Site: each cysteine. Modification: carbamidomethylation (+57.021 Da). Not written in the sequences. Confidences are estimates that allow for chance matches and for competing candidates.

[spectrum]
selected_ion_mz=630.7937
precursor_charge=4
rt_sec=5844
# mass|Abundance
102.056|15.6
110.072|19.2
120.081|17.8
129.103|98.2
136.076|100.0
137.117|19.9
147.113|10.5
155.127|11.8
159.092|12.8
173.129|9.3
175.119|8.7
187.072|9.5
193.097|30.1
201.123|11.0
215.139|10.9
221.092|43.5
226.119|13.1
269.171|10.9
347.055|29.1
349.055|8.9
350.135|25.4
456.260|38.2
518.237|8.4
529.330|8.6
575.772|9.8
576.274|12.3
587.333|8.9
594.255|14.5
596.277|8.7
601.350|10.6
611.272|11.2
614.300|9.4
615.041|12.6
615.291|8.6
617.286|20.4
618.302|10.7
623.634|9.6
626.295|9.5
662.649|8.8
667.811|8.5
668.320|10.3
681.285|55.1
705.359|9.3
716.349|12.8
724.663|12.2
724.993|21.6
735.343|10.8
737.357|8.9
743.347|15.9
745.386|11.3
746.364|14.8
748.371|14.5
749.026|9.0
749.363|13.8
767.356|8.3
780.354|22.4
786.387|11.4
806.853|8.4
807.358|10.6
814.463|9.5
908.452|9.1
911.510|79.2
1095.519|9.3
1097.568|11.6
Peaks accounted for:
102.06,immonium E
110.07,immonium H
129.10,y1-H2O
136.08,immonium Y
147.11,y1
159.09,immonium W
193.10,a2
221.09,b2
518.24,b8(2+)
575.77,y19(4+)
594.26,y5
611.27,b10(2+)
617.29,y6-CH4SO
626.30,precursor-H2O(4+)
667.81,b11(2+)
681.29,y6
724.66,y18(3+)
724.99,y18(3+) isotope
735.34,b6
743.35,y13(2+)
767.36,y19(3+)
780.35,y7
806.85,b13(2+)
807.36,b13(2+) isotope
908.45,y8
Call: GYKWAEYHADIYDKVSGDM(+15.99)QK, 0.99
PTMs: oxidation on M19 | Precursor error: +1.2 ppm | Matched intensity: 51% | Backbone bonds with an ion: 11 of 20 | Protein match: 14 kDa phosphohistidine phosphatase (PHPT1, Q9NRX4) | Position in protein: 46-66 | Protein's organism: Homo sapiens | Measured neutral mass: 2519.146 Da

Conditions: The sample derives from Homo sapiens. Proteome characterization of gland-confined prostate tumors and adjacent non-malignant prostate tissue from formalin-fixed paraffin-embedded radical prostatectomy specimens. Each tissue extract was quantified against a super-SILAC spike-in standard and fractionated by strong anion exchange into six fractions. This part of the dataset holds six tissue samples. Experimental condition: material: FFPE prostate tissue; extract: whole cell protein extract; method: super-SILAC spike-in, SAX fractionation, Q Exactive. The digesting enzyme was trypsin. Note that fragmentation was by HCD.